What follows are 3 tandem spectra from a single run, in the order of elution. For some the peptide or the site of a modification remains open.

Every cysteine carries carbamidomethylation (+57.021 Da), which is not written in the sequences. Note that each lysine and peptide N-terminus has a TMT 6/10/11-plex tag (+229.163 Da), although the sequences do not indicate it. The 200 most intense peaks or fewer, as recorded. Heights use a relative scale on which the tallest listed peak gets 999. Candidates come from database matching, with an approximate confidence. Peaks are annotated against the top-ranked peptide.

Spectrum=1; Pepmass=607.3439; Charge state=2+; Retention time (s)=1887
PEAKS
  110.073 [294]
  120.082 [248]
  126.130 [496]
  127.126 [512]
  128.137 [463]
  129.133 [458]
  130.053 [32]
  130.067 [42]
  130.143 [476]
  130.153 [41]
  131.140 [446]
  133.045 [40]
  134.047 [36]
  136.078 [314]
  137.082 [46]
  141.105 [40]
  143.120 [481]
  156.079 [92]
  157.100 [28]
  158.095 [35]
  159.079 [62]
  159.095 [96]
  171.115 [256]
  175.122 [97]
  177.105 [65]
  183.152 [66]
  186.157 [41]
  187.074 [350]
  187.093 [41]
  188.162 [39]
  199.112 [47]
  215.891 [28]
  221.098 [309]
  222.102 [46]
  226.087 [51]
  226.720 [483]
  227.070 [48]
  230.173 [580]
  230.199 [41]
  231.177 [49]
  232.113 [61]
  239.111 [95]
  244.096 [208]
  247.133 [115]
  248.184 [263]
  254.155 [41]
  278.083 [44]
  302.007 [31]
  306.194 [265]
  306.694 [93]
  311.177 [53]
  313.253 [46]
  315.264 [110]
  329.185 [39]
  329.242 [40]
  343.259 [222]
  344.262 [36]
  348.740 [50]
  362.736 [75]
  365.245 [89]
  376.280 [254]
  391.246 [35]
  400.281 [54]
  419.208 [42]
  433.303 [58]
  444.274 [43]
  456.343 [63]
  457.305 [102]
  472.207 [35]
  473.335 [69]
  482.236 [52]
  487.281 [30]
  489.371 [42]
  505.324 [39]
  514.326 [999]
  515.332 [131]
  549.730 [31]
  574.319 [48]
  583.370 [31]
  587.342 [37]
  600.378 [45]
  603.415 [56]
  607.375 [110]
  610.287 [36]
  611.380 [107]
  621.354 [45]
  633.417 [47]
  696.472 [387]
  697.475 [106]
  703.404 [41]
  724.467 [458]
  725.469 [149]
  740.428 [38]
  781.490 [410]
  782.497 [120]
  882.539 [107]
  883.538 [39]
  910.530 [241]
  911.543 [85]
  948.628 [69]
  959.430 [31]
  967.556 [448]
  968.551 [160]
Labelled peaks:
247.133 y(2)
343.259 b(1)
400.281 b(2)
457.305 b(3)
514.326 b(4)
611.380 b(5)
724.467 b(6)
781.490 b(7)
910.530 b(8)
967.556 b(9)
472.207 y(5)-H2O
315.264 a(1)
696.472 a(6)
882.539 a(8)
226.087 int(GEG-H2O)
244.096 int(GEG)
230.173 whole tag
126.130 reporter
127.126 reporter
128.137 reporter
129.133 reporter
130.143 reporter
131.140 reporter
231.177 whole tag+i
344.262 b(1)+i
515.332 b(4)+i
697.475 a(6)+i
725.469 b(6)+i
782.497 b(7)+i
883.538 a(8)+i
911.543 b(8)+i
968.551 b(9)+i
Possible identities:
* IGGGPLGEGLD, probability 99%
Calculated mass: 1212.6553 Da | Matched intensity: 56%

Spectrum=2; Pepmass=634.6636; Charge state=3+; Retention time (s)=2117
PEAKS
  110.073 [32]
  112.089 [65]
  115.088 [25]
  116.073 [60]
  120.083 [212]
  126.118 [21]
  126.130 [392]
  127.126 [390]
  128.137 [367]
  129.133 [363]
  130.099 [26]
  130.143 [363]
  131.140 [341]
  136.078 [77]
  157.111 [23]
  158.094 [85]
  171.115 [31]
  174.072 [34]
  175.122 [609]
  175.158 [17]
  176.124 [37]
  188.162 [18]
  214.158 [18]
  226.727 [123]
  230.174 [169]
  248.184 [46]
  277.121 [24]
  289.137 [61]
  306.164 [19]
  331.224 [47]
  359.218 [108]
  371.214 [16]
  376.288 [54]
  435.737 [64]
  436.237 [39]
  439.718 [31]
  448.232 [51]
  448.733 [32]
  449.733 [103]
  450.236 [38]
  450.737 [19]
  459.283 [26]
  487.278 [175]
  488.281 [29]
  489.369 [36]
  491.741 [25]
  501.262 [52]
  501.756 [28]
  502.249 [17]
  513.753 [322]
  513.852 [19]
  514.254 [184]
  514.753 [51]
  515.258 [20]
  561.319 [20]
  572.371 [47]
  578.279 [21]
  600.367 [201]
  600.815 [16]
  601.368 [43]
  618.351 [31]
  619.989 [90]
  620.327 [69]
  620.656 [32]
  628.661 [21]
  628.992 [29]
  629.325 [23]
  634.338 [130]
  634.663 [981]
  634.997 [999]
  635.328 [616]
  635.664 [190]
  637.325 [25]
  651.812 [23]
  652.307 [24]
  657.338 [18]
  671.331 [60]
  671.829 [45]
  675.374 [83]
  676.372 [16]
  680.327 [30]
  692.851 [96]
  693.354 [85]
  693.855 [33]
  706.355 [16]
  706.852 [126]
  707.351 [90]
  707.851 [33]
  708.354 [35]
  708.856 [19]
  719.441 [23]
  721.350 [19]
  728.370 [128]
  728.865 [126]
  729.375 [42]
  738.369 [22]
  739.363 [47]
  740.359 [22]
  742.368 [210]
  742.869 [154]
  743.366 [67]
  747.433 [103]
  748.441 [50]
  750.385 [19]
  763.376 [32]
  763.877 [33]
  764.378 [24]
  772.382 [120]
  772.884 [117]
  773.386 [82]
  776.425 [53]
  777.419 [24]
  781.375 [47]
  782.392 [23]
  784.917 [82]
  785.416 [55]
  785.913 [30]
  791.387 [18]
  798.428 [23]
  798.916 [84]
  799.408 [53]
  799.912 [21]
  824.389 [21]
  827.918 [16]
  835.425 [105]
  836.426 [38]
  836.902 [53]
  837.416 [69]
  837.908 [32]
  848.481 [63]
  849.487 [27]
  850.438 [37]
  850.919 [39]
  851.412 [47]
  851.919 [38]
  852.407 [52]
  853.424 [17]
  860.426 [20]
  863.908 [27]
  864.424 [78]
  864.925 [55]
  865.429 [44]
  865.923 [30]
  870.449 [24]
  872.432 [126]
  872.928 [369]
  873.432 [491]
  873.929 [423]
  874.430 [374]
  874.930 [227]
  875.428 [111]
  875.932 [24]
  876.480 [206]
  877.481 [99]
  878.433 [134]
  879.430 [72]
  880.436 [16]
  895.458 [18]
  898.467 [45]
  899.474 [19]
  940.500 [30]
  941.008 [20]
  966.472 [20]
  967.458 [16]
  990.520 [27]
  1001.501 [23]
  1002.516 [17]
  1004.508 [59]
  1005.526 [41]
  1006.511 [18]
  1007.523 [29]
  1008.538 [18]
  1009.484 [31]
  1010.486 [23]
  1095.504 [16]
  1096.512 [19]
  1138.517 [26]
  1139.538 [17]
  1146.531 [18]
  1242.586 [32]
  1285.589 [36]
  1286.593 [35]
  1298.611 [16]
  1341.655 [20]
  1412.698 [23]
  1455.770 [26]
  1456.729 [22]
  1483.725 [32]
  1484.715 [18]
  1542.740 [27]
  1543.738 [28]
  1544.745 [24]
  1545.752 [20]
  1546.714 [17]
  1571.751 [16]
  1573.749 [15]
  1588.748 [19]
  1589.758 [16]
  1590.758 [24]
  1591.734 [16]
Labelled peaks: none
Possible identities: no reliable match

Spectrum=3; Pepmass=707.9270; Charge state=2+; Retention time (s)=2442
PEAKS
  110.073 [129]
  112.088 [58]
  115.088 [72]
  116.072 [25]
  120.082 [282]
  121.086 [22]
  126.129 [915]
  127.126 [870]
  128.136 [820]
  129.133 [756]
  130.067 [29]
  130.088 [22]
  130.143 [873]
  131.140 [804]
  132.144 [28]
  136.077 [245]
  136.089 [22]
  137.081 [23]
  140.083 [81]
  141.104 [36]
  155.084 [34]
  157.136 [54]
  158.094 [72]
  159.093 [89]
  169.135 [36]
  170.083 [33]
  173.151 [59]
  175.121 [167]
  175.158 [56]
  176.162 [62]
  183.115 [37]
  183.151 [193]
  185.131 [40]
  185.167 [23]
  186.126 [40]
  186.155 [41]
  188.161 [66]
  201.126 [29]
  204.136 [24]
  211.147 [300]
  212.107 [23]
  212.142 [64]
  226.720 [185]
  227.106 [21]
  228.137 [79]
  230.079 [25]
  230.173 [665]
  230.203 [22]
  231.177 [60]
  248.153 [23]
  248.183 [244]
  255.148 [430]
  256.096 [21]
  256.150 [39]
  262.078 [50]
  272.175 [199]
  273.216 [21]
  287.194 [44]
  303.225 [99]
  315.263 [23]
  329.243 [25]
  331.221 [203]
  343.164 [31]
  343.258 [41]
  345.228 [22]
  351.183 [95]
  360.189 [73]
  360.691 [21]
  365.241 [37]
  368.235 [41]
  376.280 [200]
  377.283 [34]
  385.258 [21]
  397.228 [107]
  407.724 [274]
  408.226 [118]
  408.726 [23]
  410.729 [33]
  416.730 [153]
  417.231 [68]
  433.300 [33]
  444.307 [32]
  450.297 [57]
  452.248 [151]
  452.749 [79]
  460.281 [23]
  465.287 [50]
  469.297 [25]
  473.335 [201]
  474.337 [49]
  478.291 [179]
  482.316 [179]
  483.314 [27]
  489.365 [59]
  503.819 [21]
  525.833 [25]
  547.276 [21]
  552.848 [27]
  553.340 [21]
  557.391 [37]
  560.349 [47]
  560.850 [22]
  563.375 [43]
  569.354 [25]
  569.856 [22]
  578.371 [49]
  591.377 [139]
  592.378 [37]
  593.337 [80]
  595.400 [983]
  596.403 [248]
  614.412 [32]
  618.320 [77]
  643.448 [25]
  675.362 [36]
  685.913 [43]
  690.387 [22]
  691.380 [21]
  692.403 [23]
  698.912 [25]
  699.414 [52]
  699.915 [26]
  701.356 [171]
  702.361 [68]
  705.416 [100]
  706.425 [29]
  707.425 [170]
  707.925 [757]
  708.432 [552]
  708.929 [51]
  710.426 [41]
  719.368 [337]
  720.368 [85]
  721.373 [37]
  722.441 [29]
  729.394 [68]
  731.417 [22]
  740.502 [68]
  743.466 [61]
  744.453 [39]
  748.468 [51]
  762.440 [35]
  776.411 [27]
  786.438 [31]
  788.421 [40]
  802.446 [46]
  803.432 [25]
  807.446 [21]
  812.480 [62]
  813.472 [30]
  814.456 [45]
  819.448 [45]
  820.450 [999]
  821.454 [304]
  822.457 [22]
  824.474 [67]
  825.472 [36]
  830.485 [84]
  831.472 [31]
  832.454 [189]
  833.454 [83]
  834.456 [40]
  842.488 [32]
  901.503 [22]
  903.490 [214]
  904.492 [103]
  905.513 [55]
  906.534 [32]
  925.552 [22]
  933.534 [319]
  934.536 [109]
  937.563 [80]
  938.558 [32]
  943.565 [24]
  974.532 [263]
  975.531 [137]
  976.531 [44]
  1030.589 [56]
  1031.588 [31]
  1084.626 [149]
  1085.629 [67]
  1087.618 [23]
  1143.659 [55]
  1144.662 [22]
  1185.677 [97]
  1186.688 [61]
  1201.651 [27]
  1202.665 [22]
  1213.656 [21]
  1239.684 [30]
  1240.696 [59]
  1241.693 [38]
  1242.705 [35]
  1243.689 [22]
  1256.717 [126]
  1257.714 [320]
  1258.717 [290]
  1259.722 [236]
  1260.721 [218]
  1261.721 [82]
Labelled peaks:
175.121 y(1)
272.175 y(2)
385.258 y(3)
482.316 y(4)
595.400 y(5)
710.426 y(6)
824.474 y(7)
937.563 y(8)
1084.626 y(9)
331.221 b(1)
478.291 b(2)
591.377 b(3)
705.416 b(4)
820.450 b(5)
933.534 b(6)
1030.589 b(7)
158.094 y(1)-NH3
255.148 y(2)-NH3
368.235 y(3)-NH3
465.287 y(4)-NH3
578.371 y(5)-NH3
807.446 y(7)-NH3
460.281 b(2)-H2O
802.446 b(5)-H2O
303.225 a(1)
450.297 a(2)
698.912 precursor-H2O(2+)
699.414 precursor-NH3(2+)
707.925 precursor(2+)
183.151 int(LP-CO)
211.147 int(LP)
228.137 int(LN)
230.079 int(ND)
343.164 int(LND)
112.088 R-NH3 immonium
120.082 F immonium
230.173 whole tag
126.129 reporter
127.126 reporter
128.136 reporter
129.133 reporter
130.143 reporter
131.140 reporter
121.086 F immonium+i
132.144 reporter+i
231.177 whole tag+i
256.150 y(2)-NH3+i
483.314 y(4)+i
592.378 b(3)+i
596.403 y(5)+i
699.915 precursor-NH3(2+)+i
706.425 b(4)+i
708.432 precursor(2+)+i
708.929 precursor(2+)+2i
821.454 b(5)+i
822.457 b(5)+2i
825.472 y(7)+i
934.536 b(6)+i
938.558 y(8)+i
1031.588 b(7)+i
1085.629 y(9)+i
Possible identities:
* TFLNDLPLPR, probability 99%
Calculated mass: 1413.8183 Da | Matched intensity: 60%

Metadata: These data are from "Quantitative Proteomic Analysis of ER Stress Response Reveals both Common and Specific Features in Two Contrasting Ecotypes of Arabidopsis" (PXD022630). Sample organism: Arabidopsis thaliana. The study compares the proteome response to endoplasmic reticulum stress, induced by tunicamycin, in seedlings of two Arabidopsis ecotypes (Col and Ler) differing in stress sensitivity, with a bzip28 bzip60 double mutant in the Col background as a further control. Untreated and treated seedlings were analysed in three biological replicates using TMT isobaric labelling, so each run holds a mix of conditions. Experimental condition: material: whole seedlings. The digestion used trypsin. Run on Q Exactive, fragmented with HCD.